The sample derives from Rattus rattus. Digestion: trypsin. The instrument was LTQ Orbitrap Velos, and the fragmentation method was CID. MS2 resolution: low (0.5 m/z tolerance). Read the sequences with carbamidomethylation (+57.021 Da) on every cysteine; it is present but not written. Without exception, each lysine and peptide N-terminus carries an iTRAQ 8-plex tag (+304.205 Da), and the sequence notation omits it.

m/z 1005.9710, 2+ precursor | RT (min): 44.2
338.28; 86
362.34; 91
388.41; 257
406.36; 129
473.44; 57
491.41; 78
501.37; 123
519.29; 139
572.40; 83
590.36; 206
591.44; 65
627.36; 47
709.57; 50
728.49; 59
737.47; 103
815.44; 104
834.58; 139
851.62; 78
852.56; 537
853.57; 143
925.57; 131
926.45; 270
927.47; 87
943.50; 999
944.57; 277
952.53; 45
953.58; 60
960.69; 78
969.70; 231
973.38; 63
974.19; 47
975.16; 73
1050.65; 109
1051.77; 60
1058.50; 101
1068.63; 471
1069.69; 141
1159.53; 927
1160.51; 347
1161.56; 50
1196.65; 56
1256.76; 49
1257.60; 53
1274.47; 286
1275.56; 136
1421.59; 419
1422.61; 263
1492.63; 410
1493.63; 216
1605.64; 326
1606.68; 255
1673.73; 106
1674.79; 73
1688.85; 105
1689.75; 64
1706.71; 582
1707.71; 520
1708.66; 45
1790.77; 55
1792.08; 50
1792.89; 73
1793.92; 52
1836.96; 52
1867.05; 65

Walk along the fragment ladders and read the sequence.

The precursor's neutral mass is 2009.927 Da, given m/z 1005.9710 and charge 2+.

Start at 19.018 (water plus a proton) and follow the y series from the C-terminus:
y2 338.28: +319.26 = a gap that fits R + Y (order open)
y4 627.36: +289.08 = a gap that fits C(+57.02) + E (order open)
y5 728.49: +101.13 = T
y6 815.44: +86.95 = S
y7 943.50: +128.06 = Q
y8 1058.50: +115.00 = D
y9 1159.53: +101.03 = T
y10 1274.47: +114.94 = D
y11 1421.59: +147.12 = F
y12 1492.63: +71.04 = A
y13 1605.64: +113.01 = L/I
From the end of the y ladder to the whole peptide (MH+): 405.29 = T with the terminal +304.21

b series (read from the N-terminus; start 1.007, a proton):
b1 406.36: +405.35 = T with the terminal +304.21
b2 519.29: +112.93 = L/I
b3 590.36: +71.07 = A
b4 737.47: +147.11 = F
b5 852.56: +115.09 = D
b6 953.58: +101.02 = T
b7 1068.63: +115.05 = D
b8 1196.65: +128.02 = Q
b(n) 1673.73: +477.08 = a gap, not read here
b(n) 1836.96: +163.23 = Y
How far from the last b ion to MH+ minus water? 155.96 = R

What the steps support is TLAFDTDQST[gap 289.08]YR; they leave the rest open. Leu and Ile weigh the same, so both are written L.

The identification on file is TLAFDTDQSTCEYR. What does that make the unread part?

C(cam)E weighs 289.073, for the gap of 289.08.
Peptide mass: 2009.931 Da (calculated).

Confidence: almost certain
Interpreted peaks: y7+ = 943.50; y9+ = 1159.53; b5+ = 852.56; b7+ = 1068.63; y11+ = 1421.59; y12+ = 1492.63; y9+ M+1 = 1160.51; y13+ = 1605.64; y10+ = 1274.47; y7+ M+1 = 944.57; y7-NH3+ = 926.45; y11+ M+1 = 1422.61; y13+ M+1 = 1606.68; y12+ M+1 = 1493.63; b3+ = 590.36; b5+ M+1 = 853.57; b7+ M+1 = 1069.69; b5-H2O+ = 834.58; b2+ = 519.29; y10+ M+1 = 1275.56; a6+ = 925.57; b1+ = 406.36; b2-H2O+ = 501.37; b7-H2O+ = 1050.65; b12+ = 1673.73; y6+ = 815.44; b4+ = 737.47; y8+ = 1058.50; y7-NH3+ M+1 = 927.47; y2+ = 338.28; b3-H2O+ = 572.40; a2+ = 491.41; b12+ M+1 = 1674.79; b3+ M+1 = 591.44; b7-H2O+ M+1 = 1051.77; b6+ = 953.58; y5+ = 728.49; b8+ = 1196.65; y10-NH3+ = 1257.60; b13+ = 1836.96; a4+ = 709.57; y4+ = 627.36